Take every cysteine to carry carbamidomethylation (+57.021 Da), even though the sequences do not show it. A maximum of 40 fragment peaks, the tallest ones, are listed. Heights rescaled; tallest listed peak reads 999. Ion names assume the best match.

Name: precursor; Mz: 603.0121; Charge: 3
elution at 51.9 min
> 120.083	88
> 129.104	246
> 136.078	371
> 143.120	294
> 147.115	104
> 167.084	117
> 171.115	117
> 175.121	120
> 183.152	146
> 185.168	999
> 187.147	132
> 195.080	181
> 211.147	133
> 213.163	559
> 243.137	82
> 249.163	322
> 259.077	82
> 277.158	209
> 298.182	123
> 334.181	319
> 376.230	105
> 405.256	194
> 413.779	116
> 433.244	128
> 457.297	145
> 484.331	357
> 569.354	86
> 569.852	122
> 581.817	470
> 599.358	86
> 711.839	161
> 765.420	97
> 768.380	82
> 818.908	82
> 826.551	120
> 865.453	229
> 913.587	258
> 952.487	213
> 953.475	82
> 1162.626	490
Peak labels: y1 +K at 147.12; y5^2 at 334.18; y7 +PT at 865.45; y8 +S at 952.49; y10 +PL at 1162.63; y10^2 at 581.82; b2 +LV at 213.16; b3 +Y at 376.23; y1-18 at 129.10; a2 at 185.17; internal-IG-28 at 143.12; internal-IG at 171.12; internal-PL-28 at 183.15; internal-PL at 211.15; internal-YI-28 at 249.16; internal-YI at 277.16; internal-PLS at 298.18; immonium Y at 136.08
Ranked matches:
* LVYIGVPLSPTDYNKK (strong, 90%)
Modifications: none | Calculated monoisotopic mass: 1805.9927 Da | Precursor mass error: +12.0 ppm | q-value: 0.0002 | Order not fixed by the main ion series: L1-V2, I4-V6, P7-L8, P10-T11, D12-K15

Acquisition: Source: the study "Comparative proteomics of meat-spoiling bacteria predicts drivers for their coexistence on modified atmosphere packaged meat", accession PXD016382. Recorded for this sample: material: bacterial cells; medium: meat simulation medium; time: exponential growth phase. The enzyme used for digestion was trypsin. MS2 spectra: HCD, acquired on Q Exactive HF-X.